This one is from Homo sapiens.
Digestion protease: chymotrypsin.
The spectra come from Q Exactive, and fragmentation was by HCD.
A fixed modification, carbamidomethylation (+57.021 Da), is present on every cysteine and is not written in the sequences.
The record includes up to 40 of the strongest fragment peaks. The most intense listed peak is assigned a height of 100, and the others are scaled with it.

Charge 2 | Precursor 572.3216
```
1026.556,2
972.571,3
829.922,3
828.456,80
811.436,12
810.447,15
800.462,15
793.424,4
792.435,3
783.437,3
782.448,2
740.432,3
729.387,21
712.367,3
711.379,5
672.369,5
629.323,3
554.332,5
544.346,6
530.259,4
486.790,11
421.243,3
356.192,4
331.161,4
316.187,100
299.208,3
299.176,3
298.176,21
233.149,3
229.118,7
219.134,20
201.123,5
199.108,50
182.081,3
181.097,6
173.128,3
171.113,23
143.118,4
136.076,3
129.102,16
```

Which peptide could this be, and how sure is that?
KAVNSATGVPTV
Confidence: 99%
Close rivals: none close

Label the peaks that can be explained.
143.12 = int(AV-CO) | 171.11 = int(AV) | 181.10 = int(PT-H2O) | 199.11 = int(PT) | 201.12 = y2-H2O | 219.13 = y2 | 298.18 = y3-H2O | 299.21 = b3 | 316.19 = y3 | 356.19 = b8-H2O²⁺ | 672.37 = b7 | 711.38 = b8-H2O | 712.37 = b8-NH3 | 729.39 = b8 | 800.46 = a9 | 810.45 = b9-H2O | 811.44 = b9-NH3 | 828.46 = b9 | 1026.56 = b11

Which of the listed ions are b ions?
b3, b7, b8, b9 and b11.

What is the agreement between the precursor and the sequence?
The calculated value is m/z 572.3220, and the resulting error is -0.8 ppm.

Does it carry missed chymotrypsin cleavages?
No, none.